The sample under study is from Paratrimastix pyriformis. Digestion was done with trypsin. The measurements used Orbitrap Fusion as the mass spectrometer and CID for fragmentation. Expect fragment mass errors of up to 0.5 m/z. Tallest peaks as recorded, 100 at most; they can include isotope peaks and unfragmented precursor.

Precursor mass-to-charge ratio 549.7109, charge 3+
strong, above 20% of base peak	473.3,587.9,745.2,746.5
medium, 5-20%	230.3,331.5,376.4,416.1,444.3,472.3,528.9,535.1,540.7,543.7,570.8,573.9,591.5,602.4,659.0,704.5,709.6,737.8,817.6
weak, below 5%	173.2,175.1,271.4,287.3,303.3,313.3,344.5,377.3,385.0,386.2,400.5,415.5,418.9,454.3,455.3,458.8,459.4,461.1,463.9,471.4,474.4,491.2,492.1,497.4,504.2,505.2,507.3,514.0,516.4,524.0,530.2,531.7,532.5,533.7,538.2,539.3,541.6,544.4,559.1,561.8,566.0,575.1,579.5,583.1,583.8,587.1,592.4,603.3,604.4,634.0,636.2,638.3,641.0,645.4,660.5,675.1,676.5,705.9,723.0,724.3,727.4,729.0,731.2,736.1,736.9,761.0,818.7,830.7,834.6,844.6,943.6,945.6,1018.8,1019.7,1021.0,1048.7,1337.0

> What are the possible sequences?
1. (tmt)-TLFLLK(tmt)PK(tmt) (confident, 99%)

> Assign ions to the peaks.
587.9 b6++, 473.3 y2, 659.0 y7++, 472.3 y4++, 543.7 p-H2O+++, 602.4 y6++, 704.5 b4, 376.4 y1, 591.5 b3, 528.9 y5++, 817.6 b5, 331.5 b1, 416.1 y3++, 444.3 b2, 474.4 y2 13C, 818.7 b5 13C, 830.7 y3, 592.4 b3 13C, 455.3 y2-H2O, 377.3 y1 13C

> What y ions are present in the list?
y1, y2, y3, y4, y5, y6 and y7.

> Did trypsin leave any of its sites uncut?
None present.

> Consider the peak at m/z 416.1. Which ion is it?
Peak at m/z 416.1, assigned y3++: the last 3 residues (KPK), charge 2+.